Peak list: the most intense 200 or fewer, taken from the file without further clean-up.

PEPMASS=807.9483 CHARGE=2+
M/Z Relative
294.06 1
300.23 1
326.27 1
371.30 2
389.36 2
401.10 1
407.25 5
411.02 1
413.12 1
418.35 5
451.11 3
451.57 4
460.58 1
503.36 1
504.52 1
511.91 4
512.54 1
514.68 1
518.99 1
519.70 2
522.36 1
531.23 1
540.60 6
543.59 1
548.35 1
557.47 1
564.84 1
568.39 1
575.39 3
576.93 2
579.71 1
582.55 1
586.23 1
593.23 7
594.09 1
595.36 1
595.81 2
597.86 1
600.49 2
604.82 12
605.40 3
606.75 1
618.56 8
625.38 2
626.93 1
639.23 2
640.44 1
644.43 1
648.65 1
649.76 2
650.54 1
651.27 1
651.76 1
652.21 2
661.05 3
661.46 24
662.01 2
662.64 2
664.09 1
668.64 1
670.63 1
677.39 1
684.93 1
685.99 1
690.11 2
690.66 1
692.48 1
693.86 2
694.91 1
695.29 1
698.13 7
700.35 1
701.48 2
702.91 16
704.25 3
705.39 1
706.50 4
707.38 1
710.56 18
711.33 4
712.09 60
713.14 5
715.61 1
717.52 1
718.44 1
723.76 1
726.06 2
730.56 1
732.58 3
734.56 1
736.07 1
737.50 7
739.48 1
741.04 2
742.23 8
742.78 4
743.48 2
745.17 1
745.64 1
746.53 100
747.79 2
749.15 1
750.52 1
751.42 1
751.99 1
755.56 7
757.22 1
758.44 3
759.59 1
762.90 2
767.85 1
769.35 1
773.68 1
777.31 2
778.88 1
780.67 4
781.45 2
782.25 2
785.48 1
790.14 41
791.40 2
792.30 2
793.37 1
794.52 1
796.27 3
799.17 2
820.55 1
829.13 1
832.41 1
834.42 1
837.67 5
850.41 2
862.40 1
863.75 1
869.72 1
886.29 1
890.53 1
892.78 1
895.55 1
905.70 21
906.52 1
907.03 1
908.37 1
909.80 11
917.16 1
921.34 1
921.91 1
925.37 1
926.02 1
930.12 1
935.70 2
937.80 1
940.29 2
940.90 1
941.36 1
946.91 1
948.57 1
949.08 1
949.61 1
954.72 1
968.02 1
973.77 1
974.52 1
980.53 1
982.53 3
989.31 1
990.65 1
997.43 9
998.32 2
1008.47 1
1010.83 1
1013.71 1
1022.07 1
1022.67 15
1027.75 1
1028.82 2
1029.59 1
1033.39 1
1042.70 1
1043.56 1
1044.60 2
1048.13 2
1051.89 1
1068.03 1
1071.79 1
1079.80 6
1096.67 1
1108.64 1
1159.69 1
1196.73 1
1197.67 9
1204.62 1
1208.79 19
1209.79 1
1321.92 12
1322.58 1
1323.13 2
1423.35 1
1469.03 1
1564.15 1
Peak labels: y4 (407.25); y6 (593.23); y7 (706.50); y10 (997.43); y12 (1197.67); b1 (418.35); b3 (618.56); b6 (909.80); b7 (1022.67); b8 (1079.80); b9 (1208.79); b10 (1321.92); y4-H2O (389.36); y6-H2O (575.39); y6 iso1 (594.09); y7 iso1 (707.38); y10 iso1 (998.32); b9 iso1 (1209.79)
Proposed sequence: [+304.2071]-LTVSGFLGELTSS (high, 99%)
Formula: C66[13C]7H120N14[15N]2O24 | Precursor mass error: -1.0 ppm | Intensity explained: 17% | Backbone bonds with an ion: 7 of 12 | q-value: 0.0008 | Protein match: S-arrestin (Sag, P20443) | Residues: 334-346 | Specificity: one end was not made by the enzyme

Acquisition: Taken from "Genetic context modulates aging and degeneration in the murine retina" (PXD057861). In terms of species, the sample is from Mus musculus. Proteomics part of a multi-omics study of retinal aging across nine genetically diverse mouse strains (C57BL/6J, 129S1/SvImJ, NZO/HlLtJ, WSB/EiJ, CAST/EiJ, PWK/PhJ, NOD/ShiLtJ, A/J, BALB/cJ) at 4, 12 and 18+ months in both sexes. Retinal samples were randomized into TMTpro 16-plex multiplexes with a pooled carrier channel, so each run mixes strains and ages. Peptides were produced with trypsin as the protease. Spectra were acquired by CID fragmentation; the instrument was Orbitrap Eclipse. MS2 resolution: low (0.5 m/z tolerance).